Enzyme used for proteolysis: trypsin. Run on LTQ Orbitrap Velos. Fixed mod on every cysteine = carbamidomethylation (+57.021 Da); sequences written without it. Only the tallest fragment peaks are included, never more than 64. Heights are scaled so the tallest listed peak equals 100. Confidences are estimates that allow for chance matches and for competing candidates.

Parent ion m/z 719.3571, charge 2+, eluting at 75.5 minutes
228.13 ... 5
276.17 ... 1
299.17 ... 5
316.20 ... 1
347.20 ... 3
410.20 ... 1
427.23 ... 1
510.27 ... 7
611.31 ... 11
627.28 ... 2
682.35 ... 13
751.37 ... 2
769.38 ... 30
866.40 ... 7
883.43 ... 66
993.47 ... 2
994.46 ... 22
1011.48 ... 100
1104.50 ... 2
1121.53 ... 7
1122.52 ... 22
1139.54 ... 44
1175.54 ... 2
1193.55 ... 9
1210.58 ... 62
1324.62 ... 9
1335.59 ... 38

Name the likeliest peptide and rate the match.
INAQQNSATYATR, 99%

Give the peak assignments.
228.13 (b2), 276.17 (y2), 299.17 (b3), 347.20 (y3), 410.20 (b4-NH3), 427.23 (b4), 510.27 (y4), 611.31 (y5), 682.35 (y6), 751.37 (y7-H2O), 769.38 (y7), 866.40 (y8-NH3), 883.43 (y8), 993.47 (y9-H2O), 994.46 (y9-NH3), 1011.48 (y9), 1121.53 (y10-H2O), 1122.52 (y10-NH3), 1139.54 (y10), 1193.55 (y11-NH3), 1210.58 (y11), 1324.62 (y12)

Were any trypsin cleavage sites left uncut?
Missed sites: 0.

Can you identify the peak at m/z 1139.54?
The peak at m/z 1139.54 comes from y10, that is, the last 10 residues (QQNSATYATR), charge 1+.

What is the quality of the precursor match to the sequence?
m/z (calc) = 719.3577; error = -0.8 ppm.